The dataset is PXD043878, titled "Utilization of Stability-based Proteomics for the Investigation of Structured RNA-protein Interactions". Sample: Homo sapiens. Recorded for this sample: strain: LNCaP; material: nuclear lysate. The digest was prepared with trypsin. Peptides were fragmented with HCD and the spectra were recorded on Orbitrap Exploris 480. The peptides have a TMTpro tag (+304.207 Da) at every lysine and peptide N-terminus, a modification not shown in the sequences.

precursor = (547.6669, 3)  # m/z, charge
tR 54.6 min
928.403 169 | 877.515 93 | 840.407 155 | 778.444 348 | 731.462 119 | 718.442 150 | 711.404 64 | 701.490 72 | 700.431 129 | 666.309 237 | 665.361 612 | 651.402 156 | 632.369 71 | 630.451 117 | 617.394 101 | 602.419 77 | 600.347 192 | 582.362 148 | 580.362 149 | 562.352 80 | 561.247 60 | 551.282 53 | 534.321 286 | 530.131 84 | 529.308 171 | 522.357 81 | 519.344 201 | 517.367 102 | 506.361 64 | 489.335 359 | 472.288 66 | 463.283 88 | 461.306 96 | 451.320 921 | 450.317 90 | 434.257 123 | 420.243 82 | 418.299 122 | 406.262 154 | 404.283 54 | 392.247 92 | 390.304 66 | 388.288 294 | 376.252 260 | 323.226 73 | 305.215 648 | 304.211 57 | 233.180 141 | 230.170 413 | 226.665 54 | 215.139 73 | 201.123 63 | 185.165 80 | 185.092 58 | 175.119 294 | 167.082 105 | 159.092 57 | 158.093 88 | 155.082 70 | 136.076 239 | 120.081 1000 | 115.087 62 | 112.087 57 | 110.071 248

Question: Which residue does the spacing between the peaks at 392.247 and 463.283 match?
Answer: Observed difference: 71.036. Matching residue: alanine (A). Residue mass: 71.037.

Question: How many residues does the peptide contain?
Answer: It has 10 residues.

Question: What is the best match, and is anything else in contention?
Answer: SAAMLVLAEK (0.99)

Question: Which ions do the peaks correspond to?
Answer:
mz,ion
305.215,whole tag
392.247,b1
451.320,y1
463.283,b2
534.321,b3
562.352,y2-H2O
580.362,y2
651.402,y3
665.361,b4
778.444,b5
877.515,b6